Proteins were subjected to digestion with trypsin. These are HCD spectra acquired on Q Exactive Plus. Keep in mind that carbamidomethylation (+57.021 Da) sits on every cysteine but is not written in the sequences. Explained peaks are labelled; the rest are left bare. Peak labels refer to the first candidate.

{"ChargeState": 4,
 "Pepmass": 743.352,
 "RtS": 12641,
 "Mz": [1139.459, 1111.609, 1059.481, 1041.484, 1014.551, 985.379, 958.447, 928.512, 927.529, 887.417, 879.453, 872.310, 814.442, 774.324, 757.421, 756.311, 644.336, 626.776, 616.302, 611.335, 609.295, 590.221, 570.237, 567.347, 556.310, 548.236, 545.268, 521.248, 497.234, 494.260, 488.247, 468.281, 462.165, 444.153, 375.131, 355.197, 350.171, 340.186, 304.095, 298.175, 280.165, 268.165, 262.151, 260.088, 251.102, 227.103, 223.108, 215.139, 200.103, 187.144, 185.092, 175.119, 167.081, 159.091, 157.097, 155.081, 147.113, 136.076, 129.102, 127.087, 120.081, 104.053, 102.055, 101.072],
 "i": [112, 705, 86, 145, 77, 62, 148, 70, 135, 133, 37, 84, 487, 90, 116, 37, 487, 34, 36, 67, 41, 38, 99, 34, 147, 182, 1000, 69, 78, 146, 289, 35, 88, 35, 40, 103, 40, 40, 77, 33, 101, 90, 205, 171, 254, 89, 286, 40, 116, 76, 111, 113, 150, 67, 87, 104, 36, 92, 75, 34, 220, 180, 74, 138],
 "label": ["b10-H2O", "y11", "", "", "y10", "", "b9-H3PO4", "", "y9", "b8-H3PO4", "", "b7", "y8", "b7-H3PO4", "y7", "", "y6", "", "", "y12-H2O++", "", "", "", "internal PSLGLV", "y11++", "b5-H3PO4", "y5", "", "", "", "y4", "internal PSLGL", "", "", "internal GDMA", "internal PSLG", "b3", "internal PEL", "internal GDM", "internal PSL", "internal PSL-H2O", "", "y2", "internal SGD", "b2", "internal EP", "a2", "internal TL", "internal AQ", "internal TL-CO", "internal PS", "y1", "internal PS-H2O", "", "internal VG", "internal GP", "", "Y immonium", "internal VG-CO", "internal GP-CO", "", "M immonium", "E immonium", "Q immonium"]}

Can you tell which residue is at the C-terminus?
Arginine (R)

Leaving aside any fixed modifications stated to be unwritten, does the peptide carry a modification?
Yes. To report: phosphorylation on S4.

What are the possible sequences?
1) SYVS[Phospho]EPELATLSGDMAQPSLGLVGPESR [very strong, 98%]

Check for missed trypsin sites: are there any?
None present.

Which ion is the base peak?
m/z 545.268 corresponds to y5, i.e. the last 5 residues (GPESR), charge 1+.

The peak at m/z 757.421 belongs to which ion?
m/z 757.421 represents y7, namely the last 7 residues (LVGPESR), charge 1+.

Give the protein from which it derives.
Pleckstrin homology domain-containing family A member 7 (PLEKHA7, Q6IQ23), residues 983 to 1010.